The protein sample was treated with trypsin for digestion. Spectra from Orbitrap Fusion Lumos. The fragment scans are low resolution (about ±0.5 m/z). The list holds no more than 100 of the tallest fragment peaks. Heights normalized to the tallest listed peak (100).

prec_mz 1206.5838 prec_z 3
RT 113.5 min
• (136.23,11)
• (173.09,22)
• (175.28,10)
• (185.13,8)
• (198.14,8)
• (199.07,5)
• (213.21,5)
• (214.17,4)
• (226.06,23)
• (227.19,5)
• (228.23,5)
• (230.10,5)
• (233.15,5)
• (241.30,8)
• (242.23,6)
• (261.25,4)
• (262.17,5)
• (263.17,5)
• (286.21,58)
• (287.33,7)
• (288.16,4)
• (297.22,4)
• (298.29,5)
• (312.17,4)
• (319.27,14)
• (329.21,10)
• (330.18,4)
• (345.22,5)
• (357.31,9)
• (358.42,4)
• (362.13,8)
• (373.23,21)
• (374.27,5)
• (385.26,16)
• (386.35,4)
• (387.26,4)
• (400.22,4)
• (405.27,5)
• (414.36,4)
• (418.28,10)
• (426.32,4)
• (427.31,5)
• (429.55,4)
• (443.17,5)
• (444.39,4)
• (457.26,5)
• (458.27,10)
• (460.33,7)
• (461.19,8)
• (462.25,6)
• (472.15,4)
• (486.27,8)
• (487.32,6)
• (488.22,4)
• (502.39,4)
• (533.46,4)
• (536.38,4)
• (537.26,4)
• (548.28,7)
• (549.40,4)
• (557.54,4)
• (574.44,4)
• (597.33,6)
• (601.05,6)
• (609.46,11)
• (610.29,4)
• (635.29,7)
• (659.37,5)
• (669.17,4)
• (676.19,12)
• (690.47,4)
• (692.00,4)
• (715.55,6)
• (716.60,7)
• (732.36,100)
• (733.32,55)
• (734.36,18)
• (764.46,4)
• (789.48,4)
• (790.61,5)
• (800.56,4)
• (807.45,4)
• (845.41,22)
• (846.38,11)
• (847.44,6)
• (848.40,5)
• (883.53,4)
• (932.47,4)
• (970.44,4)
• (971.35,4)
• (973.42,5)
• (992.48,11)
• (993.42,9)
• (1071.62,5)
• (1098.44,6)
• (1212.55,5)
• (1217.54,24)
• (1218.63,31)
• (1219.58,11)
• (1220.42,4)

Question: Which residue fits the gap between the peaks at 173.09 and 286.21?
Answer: A gap of 113.12 fits leucine or isoleucine (L/I), residue mass 113.08.

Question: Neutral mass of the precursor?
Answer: 3616.730 Da, where the mass equals 3 times (m/z − 1.00728).

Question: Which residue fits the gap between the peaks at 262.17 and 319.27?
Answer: The step is 57.10; glycine (G) has residue mass 57.02 and matches it.

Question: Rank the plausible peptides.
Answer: TALVPYSAEQMYQLVNDVQSYPQFLPGC[Carbamidomethyl]VGSR - 0.99

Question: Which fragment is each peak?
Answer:
- 175.28: y1 +R
- 262.17: y2 +S
- 319.27: y3 +G
- 418.28: y4 +V
- 635.29: y6 +GC[Carbamidomethyl]
- 845.41: y8 +LP
- 992.48: y9 +F
- 1217.54: y11 +PQ
- 609.46: y11++
- 173.09: b2 +TA
- 286.21: b3 +L
- 385.26: b4 +V
- 932.47: b9
- 400.22: y4-H2O
- 357.31: a4
- 732.36: y7 or b7
- 136.23: immonium Y
- 386.35: b4 13C
- 846.38: y8 13C

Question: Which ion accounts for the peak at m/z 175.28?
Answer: m/z 175.28, ion y1, the last residue (R), charge 1+.

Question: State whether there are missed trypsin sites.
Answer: Count: 0.

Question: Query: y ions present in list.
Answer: y1, y2, y3, y4, y6, y8, y9 and y11.

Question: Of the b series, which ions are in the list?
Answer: b2, b3, b4 and b9.